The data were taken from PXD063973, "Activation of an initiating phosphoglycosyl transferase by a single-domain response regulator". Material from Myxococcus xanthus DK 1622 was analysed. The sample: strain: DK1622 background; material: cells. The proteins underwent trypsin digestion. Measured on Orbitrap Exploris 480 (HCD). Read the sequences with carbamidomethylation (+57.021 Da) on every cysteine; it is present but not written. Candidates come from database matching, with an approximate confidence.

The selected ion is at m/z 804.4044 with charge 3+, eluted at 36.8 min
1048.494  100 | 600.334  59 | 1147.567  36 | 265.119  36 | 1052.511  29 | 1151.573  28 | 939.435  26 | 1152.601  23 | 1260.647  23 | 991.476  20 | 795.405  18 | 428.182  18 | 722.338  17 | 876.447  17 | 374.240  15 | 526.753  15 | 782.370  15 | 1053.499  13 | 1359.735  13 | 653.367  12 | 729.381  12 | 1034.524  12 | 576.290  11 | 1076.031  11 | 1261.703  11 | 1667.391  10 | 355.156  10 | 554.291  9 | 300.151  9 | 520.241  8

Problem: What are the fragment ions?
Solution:
| m/z | ion |
|---|---|
| 374.240 | y(3) |
| 600.334 | y(5) |
| 729.381 | y(6) |
| 876.447 | y(7) |
| 991.476 | y(8) |
| 1048.494 | y(9) |
| 1147.567 | y(10) |
| 1260.647 | y(11) |
| 1359.735 | y(12) |
| 265.119 | b(2) |
| 428.182 | b(3) |
| 939.435 | b(9) |
| 1052.511 | b(10) |
| 1151.573 | b(11) |
| 554.291 | int PSNAAL |

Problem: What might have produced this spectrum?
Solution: TYYAPSNAALVIVGDFEPEQVK
Conf.: strong
Not ruled out: none close